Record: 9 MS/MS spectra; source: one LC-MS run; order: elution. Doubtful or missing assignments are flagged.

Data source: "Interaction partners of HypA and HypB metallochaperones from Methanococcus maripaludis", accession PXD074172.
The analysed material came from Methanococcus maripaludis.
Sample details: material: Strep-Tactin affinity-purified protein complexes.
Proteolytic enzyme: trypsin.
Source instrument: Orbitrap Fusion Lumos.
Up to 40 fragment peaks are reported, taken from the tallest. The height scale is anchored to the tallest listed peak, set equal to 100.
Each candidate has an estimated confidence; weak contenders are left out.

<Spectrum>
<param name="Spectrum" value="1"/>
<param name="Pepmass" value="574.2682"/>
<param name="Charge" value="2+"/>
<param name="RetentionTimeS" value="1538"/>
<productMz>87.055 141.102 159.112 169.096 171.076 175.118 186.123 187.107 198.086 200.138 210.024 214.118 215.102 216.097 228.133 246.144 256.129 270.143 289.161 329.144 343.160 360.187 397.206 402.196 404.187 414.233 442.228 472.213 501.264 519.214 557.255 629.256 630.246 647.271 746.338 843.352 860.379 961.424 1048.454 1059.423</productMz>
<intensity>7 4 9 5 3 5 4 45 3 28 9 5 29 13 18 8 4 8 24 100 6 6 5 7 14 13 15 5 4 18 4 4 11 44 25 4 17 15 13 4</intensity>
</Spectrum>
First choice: VSTNVQDN(deam)GGR
Confidence: confident, 99%
Share of listed intensity explained: 64% | Residues whose order the peaks leave open: none
Ion assignments:
  187.107 b2
  647.271 y6
  200.138 internal VQ-28
  746.338 y7
  289.161 y3
  228.133 internal VQ
  519.214 y5
  860.379 y8
  961.424 y9
  404.187 y4
  1048.454 y10
  216.097 internal TN
  630.246 y6-17
  159.112 a2
  270.143 b3-18
  87.055 imm(N)
  402.196 b4
  343.160 internal VQD
  169.096 b2-18
  214.118 internal NV
  472.213 y9-18(2+)
  175.118 y1
  843.352 y8-17
  501.264 b5
  629.256 y6-18
  186.123 internal NV-28
  198.086 internal TN-18

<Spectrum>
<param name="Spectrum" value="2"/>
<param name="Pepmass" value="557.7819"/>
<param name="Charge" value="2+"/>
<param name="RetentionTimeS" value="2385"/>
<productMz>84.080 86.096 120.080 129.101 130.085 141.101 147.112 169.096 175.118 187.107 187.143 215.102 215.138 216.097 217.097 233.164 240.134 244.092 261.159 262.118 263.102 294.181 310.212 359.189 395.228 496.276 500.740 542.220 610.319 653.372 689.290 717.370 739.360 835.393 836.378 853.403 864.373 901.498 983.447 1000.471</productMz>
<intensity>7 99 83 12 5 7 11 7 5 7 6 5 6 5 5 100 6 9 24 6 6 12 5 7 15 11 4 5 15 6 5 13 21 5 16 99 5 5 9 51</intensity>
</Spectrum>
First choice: IFNENTTFK picked at isotope +1
Confidence: confident, 99%
Share of listed intensity explained: 85% | Source protein: Abortive phage infection protein C-terminal domain-containing protein (MMP0481, Q6LZZ2) | Protein's organism: Methanococcus maripaludis | Residues whose order the peaks leave open: none
Ion assignments:
  233.164 a2
  86.096 imm(L/I)
  853.403 y7
  120.080 imm(F)
  1000.471 y8
  261.159 b2
  739.360 y6
  836.378 y7-17
  610.319 y5
  395.228 y3
  294.181 y2
  129.101 y1-18
  496.276 y4
  147.112 y1
  244.092 internal NE
  983.447 y8-17
  84.080 imm(K-17)
  262.118 internal FN
  216.097 internal NT
  130.085 y1-17
  835.393 y7-18
  500.740 y8(2+)

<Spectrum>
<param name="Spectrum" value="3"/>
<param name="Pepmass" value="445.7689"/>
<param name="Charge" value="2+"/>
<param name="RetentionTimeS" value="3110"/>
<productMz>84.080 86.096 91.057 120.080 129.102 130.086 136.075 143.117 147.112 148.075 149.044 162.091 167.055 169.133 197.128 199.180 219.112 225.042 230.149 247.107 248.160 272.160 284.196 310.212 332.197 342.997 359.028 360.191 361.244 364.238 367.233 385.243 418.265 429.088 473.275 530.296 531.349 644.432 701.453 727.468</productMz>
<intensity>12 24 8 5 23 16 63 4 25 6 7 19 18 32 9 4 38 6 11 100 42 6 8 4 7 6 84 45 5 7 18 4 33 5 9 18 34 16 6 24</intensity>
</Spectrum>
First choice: (+26)-YGLLGITK
Confidence: tentative, 45%
Next best: (+26)-YGLIGITK (tentative, 45%)
Ion assignments, assuming the first:
  247.107 b2
  136.075 imm(Y)
  360.191 b3
  248.160 y2
  219.112 a2
  531.349 y5
  418.265 y4
  147.112 y1
  86.096 imm(L/I)
  129.102 y1-18
  162.091 a1
  530.296 b5
  130.086 y1-17
  644.432 y6
  84.080 imm(K-17)
  230.149 y2-18
  473.275 b4
  284.196 internal GLL
  332.197 a3
  701.453 y7
  272.160 internal GIT
  361.244 y3
  385.243 internal LGIT

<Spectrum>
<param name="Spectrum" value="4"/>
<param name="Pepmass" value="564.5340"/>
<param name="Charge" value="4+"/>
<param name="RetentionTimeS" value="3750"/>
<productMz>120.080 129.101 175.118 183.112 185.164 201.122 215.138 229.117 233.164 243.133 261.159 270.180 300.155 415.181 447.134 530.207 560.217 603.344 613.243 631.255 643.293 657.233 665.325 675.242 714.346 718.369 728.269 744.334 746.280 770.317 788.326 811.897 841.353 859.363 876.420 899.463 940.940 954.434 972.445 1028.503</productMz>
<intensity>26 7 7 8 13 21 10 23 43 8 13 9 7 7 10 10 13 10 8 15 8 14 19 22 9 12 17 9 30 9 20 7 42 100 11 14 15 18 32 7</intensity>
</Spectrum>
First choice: LFLEEFEKEENKDTEVVR picked at isotope +1
Confidence: tentative, 45%
Next best: LFIEEFEKEENKDTEVVR picked at isotope +1 (tentative, 45%)
Ion assignments, assuming the first:
  233.164 a2
  120.080 imm(F)
  665.325 y16(3+)
  940.940 y15(2+)
  261.159 b2
  718.369 y6
  876.420 y14(2+)
  603.344 y5
  714.346 y17(3+)
  811.897 y13(2+)
  175.118 y1

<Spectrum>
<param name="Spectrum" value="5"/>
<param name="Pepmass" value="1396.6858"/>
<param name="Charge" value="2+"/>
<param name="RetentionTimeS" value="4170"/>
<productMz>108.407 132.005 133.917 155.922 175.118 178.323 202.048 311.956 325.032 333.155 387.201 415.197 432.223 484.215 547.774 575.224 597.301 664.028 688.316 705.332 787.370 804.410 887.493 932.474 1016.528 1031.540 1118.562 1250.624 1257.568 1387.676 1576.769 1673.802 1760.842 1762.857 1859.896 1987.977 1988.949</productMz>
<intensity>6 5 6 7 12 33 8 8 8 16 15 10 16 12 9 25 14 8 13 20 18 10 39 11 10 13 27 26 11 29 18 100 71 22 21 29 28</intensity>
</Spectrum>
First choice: QGFVC(cam)IVGAVSPPGGDFSEPVTSNTLR picked at isotope +1
Confidence: fairly confident, 90%
Share of listed intensity explained: 73% | Source protein: A-type ATP synthase subunit A (atpA, Q6LYE7) | Protein's organism: Methanococcus maripaludis | Residues whose order the peaks leave open: Q1-F3, C5-I6, G8-A9, P13-D16, F17-S18, P20-L26
Ion assignments:
  1673.802 y16
  1760.842 y17
  887.493 y8
  1987.977 y20
  1387.676 p-17(2+)
  1118.562 b11
  1250.624 y11
  575.224 b5-17
  1859.896 y18
  705.332 b6
  787.370 b7-17
  1576.769 y15
  333.155 b3
  432.223 b4
  688.316 b6-17
  1031.540 b10
  175.118 y1
  932.474 b9
  804.410 b7
  415.197 b4-17
  1016.528 y9

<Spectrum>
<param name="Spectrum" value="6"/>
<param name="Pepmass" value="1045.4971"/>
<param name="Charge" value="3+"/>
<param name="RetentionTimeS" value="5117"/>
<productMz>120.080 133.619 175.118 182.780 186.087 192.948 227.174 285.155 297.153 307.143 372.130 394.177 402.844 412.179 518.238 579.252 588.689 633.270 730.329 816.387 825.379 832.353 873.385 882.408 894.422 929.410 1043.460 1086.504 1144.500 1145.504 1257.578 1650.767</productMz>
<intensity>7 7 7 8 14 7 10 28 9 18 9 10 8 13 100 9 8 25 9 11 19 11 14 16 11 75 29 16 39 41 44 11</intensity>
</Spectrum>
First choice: QGVVFM(ox)PFHFAETAANILTNPAQDPNC(cam)K picked at isotope +1
Confidence: fairly confident, 85%
Share of listed intensity explained: 82% | Source protein: F420-dependent formate dehydrogenase 1 subunit alpha (fdhA1, Q6LXQ1) | Protein's organism: Methanococcus maripaludis | Residues whose order the peaks leave open: Q1-G2, V4-A15, A22-Q23, P25-N26, C27-K28
Ion assignments:
  518.238 y4
  929.410 y8
  1257.578 y11
  1145.504 y10+i
  1144.500 y10
  1043.460 y9
  285.155 b3
  633.270 y5
  825.379 b15(2+)
  307.143 y2
  882.408 b16(2+)
  186.087 b2
  412.179 internal PAQD
  816.387 b15-18(2+)
  832.353 y7
  394.177 internal VFM(ox)
  227.174 internal IL
  372.130 internal PNC(cam)
  297.153 internal PAQ
  120.080 imm(F)

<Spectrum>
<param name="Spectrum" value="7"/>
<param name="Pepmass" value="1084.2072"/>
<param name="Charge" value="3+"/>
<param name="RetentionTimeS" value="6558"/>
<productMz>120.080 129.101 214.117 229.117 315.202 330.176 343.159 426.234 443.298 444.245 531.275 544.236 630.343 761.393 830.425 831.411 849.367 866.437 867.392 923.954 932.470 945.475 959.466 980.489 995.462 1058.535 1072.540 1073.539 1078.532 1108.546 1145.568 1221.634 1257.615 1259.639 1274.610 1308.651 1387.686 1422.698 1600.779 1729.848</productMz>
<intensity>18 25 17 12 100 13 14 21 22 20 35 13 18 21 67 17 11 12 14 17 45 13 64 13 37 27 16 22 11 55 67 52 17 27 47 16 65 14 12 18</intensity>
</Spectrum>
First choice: KLSFSSSEEIISNVENVLESVEGE(me)VSEPAK
Confidence: fairly confident, 85%
Share of listed intensity explained: 83% | Residues whose order the peaks leave open: K1-S7, E15-V17, G23-E24, P28-K30
Ion assignments:
  315.202 y3
  1145.568 y11
  830.425 y8
  1387.686 y13
  959.466 y9
  1108.546 b10
  1221.634 b11
  1274.610 y12
  932.470 b17(2+)
  995.462 b9
  531.275 y5
  1058.535 y10
  129.101 y1-18
  426.234 y4-18
  761.393 b14(2+)
  444.245 y4
  1729.848 y16
  630.343 y6
  120.080 imm(F)
  923.954 b17-17(2+)
  214.117 internal NV
  1257.615 y23(2+)
  1308.651 b12
  343.159 internal NVE
  1422.698 b13
  980.489 b18-17(2+)
  229.117 internal VE
  1078.532 p-17(3+)

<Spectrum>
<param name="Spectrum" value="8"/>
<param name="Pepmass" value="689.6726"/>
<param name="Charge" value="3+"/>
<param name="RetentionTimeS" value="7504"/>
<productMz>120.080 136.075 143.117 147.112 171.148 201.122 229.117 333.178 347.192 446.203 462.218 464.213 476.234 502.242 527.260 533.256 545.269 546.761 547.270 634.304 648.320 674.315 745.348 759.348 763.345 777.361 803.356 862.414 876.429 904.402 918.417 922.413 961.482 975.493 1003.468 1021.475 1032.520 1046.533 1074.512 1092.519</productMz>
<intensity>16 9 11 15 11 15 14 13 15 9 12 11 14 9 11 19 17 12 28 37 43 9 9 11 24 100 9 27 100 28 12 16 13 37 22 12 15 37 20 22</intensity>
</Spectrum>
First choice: AGSFTVEETVAVVETAEGE(me)K
Confidence: tentative, 40%
Next best: AGSFTVEETVAVVETAE(me)GEK (doubtful, 25%); AGSFTVEETVAVVE(me)TAEGEK (doubtful, 25%)
Source protein: A-type ATP synthase subunit A (atpA, Q6LYE7) | Protein's organism: Methanococcus maripaludis
Ion assignments, assuming the first:
  876.429 y8
  777.361 y7
  648.320 y6
  1046.533 y10
  975.493 y9
  904.402 b9-18
  547.270 y5
  1092.519 b11
  1003.468 b10-18
  1074.512 b11-18
  545.269 b6-18
  922.413 b9
  120.080 imm(F)
  347.192 y3
  147.112 y1
  201.122 internal TV
  229.117 internal VE
  476.234 y4
  1021.475 b10
  759.348 y7-18
  464.213 b5
  446.203 b5-18
  803.356 b8-18
  674.315 b7-18

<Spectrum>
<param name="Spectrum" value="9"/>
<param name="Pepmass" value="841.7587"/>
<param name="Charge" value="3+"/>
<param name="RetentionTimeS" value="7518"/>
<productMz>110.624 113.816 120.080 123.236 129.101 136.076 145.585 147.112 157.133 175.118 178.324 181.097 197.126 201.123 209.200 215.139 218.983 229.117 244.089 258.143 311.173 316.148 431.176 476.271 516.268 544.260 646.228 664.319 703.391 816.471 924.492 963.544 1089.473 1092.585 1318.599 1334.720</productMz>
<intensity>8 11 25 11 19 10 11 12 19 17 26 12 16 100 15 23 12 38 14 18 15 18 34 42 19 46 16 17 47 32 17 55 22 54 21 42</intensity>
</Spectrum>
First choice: DISDILGM(ox)NNVEIEFLNITVEK picked at isotope +1
Confidence: confident, 99%
Share of listed intensity explained: 70% | Residues whose order the peaks leave open: D1-I2, L6-N10, E12-I13, N17-I18, T19-E21
Ion assignments:
  201.123 a2
  963.544 y8
  1092.585 y9
  703.391 y6
  544.260 b5
  476.271 y4
  1334.720 y11
  229.117 b2
  431.176 b4
  816.471 y7
  120.080 imm(F)
  215.139 internal IT
  1089.473 b10
  129.101 y1-18
  258.143 y2-18
  316.148 b3
  197.126 internal IT-18
  147.112 y1